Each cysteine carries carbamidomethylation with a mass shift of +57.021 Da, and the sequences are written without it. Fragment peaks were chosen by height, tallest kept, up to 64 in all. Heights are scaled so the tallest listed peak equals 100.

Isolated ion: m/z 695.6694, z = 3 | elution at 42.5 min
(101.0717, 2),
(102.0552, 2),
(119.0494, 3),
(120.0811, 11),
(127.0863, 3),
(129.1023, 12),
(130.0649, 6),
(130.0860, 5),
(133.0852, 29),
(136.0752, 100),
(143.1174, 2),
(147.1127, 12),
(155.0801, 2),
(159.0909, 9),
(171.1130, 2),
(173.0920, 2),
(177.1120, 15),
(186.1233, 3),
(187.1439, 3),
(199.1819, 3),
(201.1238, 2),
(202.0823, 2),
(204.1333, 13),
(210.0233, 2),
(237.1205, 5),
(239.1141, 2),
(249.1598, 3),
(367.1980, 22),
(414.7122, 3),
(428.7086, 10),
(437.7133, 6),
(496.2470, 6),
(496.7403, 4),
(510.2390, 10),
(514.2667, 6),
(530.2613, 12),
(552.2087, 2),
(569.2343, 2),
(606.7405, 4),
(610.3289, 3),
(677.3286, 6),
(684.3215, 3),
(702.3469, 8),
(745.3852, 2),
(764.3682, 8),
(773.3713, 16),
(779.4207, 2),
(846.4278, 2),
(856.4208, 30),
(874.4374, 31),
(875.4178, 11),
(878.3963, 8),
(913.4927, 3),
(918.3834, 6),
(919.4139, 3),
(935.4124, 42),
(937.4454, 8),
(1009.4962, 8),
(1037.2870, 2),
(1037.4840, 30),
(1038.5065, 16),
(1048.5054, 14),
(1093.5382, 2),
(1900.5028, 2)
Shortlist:
1) DRLESTATYLGNSFYYGK - 0.99
Modified residues: none | Elemental formula: C94H137N23O31 | Share of listed intensity explained: 75% | Bond coverage: 13 of 17 | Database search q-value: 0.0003 | From protein: Subtilisin E (aprE, P04189) | Neutral mass: 2083.986 Da | Stretches of unproven order: D1-E4, S5-T6
Assigned peaks: E immonium (102.0552), F immonium (120.0811), y1-18 (129.1023), y1-17 (130.0860), Y immonium (136.0752), LG-28 internal (143.1174), y1 (147.1127), TA-18 internal (155.0801), LG internal (171.1130), TA internal (173.0920), y2-18 (186.1233), NS internal (202.0823), y2 (204.1333), y3 (367.1980), b8-18^2 (428.7086), b8^2 (437.7133), b4-18 (496.2470), b9-18^2 (510.2390), b4 (514.2667), y4 (530.2613), y5 (677.3286), b6-18 (684.3215), b6 (702.3469), a7 (745.3852), y6 (764.3682), b7 (773.3713), a8 (846.4278), b8-18 (856.4208), b8 (874.4374), y7 (878.3963), y8-17 (918.3834), y8 (935.4124), a9 (1009.4962), b9 (1037.4840), y9 (1048.5054)

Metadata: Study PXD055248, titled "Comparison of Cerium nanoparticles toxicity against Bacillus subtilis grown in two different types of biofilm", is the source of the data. In terms of species, the sample is from Bacillus subtilis. Conditions of this sample: strain: NCIB3610. The proteins were cleaved with trypsin. The spectra were recorded on Q Exactive.